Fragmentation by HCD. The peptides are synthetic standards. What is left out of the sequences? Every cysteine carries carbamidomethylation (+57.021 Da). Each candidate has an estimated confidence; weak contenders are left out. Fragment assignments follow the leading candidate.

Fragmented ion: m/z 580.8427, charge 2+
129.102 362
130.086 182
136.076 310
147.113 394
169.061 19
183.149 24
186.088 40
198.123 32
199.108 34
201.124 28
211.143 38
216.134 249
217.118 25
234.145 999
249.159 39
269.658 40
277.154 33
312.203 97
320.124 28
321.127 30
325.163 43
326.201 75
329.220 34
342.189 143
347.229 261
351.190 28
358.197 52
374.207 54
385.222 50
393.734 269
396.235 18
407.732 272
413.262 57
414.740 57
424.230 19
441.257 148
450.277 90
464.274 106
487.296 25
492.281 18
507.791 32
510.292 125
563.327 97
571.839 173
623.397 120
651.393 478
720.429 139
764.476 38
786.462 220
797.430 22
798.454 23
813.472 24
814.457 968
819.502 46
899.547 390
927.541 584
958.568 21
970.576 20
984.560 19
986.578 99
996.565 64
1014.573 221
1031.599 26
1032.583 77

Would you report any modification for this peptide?
Negative.

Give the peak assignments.
y1 +K at 147.113 | y2 +S at 234.145 | y3 +L at 347.229 | y4 +Y at 510.292 | y6 +PL at 720.429 | y7 +V at 819.502 | b2 +GQ at 186.088 | b3 +R at 342.189 | b4 +V at 441.257 | b5^2 +P at 269.658 | b6 +L at 651.393 | b6^2 at 326.201 | b7 +Y at 814.457 | b7^2 at 407.732 | b8 +L at 927.541 | b8^2 at 464.274 | b9 +S at 1014.573 | b9^2 at 507.791 | y1-18 at 129.102 | y1-17 at 130.086 | y2-18 at 216.134 | y2-17 at 217.118 | y3-18 at 329.220 | y4-18 at 492.281 | y8-17 at 958.568 | b2-17 at 169.061 | b3-17 at 325.163 | b4-17 at 424.230 | b7-17 at 797.430 | b9-18 at 996.565 | a4 at 413.262 | a6 at 623.397 | a7 at 786.462 | a8 at 899.547 | a9 at 986.578 | parent-18^2 at 571.839 | internal-PL-28 at 183.149 | internal-LS at 201.124 | internal-PL at 211.143 | internal-LY-28 at 249.159 | internal-LY at 277.154 | internal-PLY at 374.207 | Imm-Y at 136.076

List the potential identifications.
GQRVPLYLSK
Conf.: almost certain, 99%

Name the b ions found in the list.
b2, b3, b4, b5, b6, b7, b8 and b9.

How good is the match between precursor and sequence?
The expected m/z is 580.8429, making the error -0.4 ppm.

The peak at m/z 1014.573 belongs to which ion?
Peak at m/z 1014.573, assigned b9: the first 9 residues (GQRVPLYLS), charge 1+.